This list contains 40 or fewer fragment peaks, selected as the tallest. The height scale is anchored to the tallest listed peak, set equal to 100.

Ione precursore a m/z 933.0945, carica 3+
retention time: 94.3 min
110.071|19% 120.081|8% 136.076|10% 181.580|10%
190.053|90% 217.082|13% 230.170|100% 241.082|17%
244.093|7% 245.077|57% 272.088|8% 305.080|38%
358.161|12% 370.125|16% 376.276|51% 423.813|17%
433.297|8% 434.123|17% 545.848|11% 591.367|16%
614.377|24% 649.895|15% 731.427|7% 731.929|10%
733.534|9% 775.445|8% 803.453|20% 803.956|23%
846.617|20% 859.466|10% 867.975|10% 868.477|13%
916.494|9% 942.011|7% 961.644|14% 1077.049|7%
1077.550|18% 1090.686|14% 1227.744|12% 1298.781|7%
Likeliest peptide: (+42.01)-M(+15.99)DELDSS(+79.97)FEGSYAHEDLK(+229.16)K(+229.16), probability 50%; alternatively (+42.01)-M(+15.99)DELDS(+79.97)SFEGSYAHEDLK(+229.16)K(+229.16), probability 50%
Source protein: ATP-dependent (S)-NAD(P)H-hydrate dehydratase (PF3D7_1143900, Q8IHS6); Protein positions: 1-19
Assignments (best match): 376.28: y(1), 733.53: y(2), 846.62: y(3), 423.81: y(3)++, 961.64: y(4), 1090.69: y(5), 545.85: y(5)++, 1227.74: y(6), 614.38: y(6)++, 1298.78: y(7), 649.90: y(7)++, 731.43: y(8)++, 803.45: y(10)++, 867.98: y(11)++, 190.05: b(1), 305.08: b(2), 434.12: b(3), 859.47: y(11)-NH3++, 1077.05: y(15)-H3PO4++, 241.08: b(2)-CH4SO, 370.13: b(3)-CH4SO, 217.08: internal-DE-CO, 245.08: internal-DE, 358.16: internal-DEL, 110.07: H immonium, 120.08: F immonium, 136.08: Y immonium, 230.17: tag ion, 731.93: y(8)++ isotope, 803.96: y(10)++ isotope, 868.48: y(11)++ isotope, 1077.55: y(15)-H3PO4++ isotope

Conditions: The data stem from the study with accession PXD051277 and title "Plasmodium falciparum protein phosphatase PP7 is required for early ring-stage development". Derived from Plasmodium falciparum 3D7. Proteins were proteolysed with trypsin. Instrument: Orbitrap Eclipse (fragmentation by HCD).